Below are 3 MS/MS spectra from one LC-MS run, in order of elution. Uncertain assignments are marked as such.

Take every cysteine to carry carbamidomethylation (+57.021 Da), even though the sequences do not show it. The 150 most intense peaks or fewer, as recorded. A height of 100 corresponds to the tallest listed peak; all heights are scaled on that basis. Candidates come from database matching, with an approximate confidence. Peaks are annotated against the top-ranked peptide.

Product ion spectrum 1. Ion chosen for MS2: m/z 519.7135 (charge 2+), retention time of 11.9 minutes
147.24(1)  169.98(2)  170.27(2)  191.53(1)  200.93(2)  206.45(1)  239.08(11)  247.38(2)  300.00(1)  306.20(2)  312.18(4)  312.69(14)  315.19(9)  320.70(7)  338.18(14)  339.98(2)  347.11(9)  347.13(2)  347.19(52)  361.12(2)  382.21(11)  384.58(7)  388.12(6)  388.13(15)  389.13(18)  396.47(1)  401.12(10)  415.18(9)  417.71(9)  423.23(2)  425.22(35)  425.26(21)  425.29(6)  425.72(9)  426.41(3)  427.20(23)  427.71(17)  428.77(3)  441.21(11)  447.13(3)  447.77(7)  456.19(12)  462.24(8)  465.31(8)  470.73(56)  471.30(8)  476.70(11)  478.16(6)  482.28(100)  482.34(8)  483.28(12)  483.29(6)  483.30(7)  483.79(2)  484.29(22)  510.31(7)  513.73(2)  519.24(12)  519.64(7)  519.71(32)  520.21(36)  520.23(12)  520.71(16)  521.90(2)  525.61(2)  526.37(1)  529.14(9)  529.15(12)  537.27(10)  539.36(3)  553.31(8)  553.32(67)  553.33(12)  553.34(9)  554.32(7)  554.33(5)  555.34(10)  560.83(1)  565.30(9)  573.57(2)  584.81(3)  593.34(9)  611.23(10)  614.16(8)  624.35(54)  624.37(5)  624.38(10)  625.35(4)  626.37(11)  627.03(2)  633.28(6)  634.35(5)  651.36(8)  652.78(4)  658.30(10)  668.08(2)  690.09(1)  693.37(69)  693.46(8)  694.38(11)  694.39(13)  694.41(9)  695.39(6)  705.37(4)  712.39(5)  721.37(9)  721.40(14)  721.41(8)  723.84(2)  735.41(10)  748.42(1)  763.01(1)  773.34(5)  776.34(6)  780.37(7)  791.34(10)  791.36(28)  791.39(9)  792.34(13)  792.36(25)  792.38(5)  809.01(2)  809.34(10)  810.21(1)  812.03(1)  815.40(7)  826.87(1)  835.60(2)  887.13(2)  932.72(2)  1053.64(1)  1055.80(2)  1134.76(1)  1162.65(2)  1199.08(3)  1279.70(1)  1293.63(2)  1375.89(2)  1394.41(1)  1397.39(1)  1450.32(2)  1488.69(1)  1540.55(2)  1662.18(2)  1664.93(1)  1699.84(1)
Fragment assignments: 425.26 [y3], 482.28 [y4], 553.32 [y5], 624.35 [y6], 791.36 [y7], 614.16 [b6], 693.37 [y7-H3PO4], 773.34 [y7-H2O], 347.19 [y7-H3PO4^2], 427.20 [y8-H3PO4^2], 388.13 [b4-H3PO4], 470.73 [precursor-H3PO4^2], 519.71 [precursor^2], 427.71 [y8-H3PO4^2+i], 483.29 [y4+i], 520.21 [precursor^2+i], 625.35 [y6+i], 694.38 [y7-H3PO4+i], 792.36 [y7+i]
Candidates:
1. SCS[+79.9663]AAGLHR | 99%
Formula: C37H64N15O16PS
Monoisotopic mass: 1037.4114 Da
Precursor mass error: +1.0 ppm
Organism: Homo sapiens
Order not fixed by the main ion series: S1-C2, L7-R9

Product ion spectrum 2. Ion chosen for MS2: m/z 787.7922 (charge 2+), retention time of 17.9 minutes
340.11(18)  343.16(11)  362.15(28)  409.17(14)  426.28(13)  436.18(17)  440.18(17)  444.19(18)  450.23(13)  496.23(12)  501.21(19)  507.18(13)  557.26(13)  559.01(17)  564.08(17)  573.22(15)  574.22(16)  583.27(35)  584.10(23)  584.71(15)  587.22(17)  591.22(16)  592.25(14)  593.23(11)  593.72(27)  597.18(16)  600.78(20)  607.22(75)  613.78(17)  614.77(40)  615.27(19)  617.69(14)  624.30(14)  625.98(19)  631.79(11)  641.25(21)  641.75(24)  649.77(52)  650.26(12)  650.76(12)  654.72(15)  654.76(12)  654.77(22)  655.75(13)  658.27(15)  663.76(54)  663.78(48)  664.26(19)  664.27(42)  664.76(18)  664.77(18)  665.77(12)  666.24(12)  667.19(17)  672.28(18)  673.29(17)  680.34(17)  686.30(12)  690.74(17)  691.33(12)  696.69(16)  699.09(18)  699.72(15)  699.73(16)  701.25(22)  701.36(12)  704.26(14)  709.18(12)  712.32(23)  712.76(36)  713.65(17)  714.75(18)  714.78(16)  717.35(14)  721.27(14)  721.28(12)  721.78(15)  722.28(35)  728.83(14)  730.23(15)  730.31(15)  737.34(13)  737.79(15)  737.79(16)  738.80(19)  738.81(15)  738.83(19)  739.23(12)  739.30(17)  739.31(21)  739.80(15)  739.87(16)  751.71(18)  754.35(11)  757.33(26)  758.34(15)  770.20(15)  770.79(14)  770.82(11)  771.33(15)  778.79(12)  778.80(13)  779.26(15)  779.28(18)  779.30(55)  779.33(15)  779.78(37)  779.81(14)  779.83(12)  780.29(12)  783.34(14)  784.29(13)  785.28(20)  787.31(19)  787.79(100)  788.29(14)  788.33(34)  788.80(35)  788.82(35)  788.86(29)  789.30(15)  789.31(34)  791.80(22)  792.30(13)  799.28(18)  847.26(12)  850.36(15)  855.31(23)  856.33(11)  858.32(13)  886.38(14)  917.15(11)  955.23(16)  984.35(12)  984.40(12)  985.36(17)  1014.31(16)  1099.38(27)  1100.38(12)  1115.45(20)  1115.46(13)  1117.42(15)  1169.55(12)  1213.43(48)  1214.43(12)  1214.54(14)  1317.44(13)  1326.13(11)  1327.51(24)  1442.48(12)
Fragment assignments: 362.15 [y3], 591.22 [y5], 1317.44 [y11], 784.29 [b6], 855.31 [b7], 984.35 [b8], 1099.38 [b9], 1213.43 [b10], 607.22 [b10^2], 663.76 [b11^2], 721.27 [b12^2], 573.22 [y5-H2O], 557.26 [b5-H3PO4], 686.30 [b6-H3PO4], 757.33 [b7-H3PO4], 886.38 [b8-H3PO4], 501.21 [b9-H3PO4^2], 1115.45 [b10-H3PO4], 614.77 [b11-H3PO4^2], 654.76 [b11-H2O^2], 672.28 [b12-H3PO4^2], 712.76 [b12-NH3^2], 738.80 [precursor-H3PO4^2], 778.80 [precursor-H2O^2], 779.28 [precursor-NH3^2], 787.79 [precursor^2], 343.16 [internal-DNL], 615.27 [b11-H3PO4^2+i], 664.26 [b11^2+i], 664.76 [b11^2+2i], 721.78 [b12^2+i], 758.34 [b7-H3PO4+i], 788.29 [precursor^2+i], 1100.38 [b9+i], 1214.43 [b10+i]
Candidates:
1. KETES[+79.9663]EAEDNLDD | 80%
2. KET[+79.9663]ESEAEDNLDD | 15%
Positional isomers that this scan does not fully resolve.
Organism: Homo sapiens

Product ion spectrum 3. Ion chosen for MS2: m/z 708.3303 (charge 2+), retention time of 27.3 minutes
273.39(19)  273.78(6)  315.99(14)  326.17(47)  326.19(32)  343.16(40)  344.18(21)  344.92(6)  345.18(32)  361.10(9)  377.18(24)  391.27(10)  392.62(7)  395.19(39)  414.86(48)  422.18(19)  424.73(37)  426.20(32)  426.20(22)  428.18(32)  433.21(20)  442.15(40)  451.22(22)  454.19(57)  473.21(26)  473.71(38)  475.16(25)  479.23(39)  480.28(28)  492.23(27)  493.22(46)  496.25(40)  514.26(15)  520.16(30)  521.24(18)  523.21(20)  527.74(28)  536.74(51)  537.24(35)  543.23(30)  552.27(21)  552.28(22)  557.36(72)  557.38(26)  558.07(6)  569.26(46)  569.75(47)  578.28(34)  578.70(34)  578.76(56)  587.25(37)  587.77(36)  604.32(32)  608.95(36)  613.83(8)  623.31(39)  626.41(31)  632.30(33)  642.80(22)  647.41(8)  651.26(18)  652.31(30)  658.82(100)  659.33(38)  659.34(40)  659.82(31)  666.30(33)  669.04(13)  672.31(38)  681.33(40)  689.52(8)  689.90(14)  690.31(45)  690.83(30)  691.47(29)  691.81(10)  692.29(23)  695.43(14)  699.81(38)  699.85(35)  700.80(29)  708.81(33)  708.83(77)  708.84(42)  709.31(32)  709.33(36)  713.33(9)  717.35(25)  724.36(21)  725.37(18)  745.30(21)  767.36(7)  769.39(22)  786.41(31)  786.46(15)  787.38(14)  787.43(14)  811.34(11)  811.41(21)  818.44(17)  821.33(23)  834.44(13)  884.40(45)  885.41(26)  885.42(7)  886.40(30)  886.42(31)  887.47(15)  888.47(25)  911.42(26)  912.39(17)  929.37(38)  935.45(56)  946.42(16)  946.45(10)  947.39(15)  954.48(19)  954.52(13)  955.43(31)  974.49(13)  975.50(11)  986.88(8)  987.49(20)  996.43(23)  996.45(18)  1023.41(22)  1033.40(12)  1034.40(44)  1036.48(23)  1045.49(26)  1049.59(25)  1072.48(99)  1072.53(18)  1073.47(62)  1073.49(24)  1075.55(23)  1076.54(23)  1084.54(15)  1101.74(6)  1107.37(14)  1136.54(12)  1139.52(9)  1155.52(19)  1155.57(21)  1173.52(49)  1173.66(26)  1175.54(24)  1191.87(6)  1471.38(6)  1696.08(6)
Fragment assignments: 557.36 [y5], 724.36 [y6], 884.40 [y7], 493.22 [y8^2], 1072.48 [y9], 536.74 [y9^2], 1173.52 [y10], 587.25 [y10^2], 344.18 [b3], 692.29 [b6], 786.41 [y7-H3PO4], 887.47 [y8-H3PO4], 974.49 [y9-H3PO4], 527.74 [y9-H2O^2], 1075.55 [y10-H3PO4], 1155.52 [y10-H2O], 326.17 [b3-H2O], 1084.54 [b10-H3PO4], 659.34 [precursor-H3PO4^2], 699.81 [precursor-NH3^2], 537.24 [y9^2+i], 885.41 [y7+i], 975.50 [y9-H3PO4+i], 1073.47 [y9+i], 1076.54 [y10-H3PO4+i]
Candidates:
1. ELTSTCS[+79.9663]PIISK | 98%
Formula: C56H99N14O24PS
Monoisotopic mass: 1414.6415 Da
Precursor mass error: +3.2 ppm
Organism: Homo sapiens
Order not fixed by the main ion series: E1-L2, P8-K12

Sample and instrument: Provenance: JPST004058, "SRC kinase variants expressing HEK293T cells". The sample was obtained from Homo sapiens. The sample: strain: HEK293T; material: cell lysate; extract: TiO2 phosphopeptide enrichment; genotype: GFP only (control). Protein cleavage by trypsin.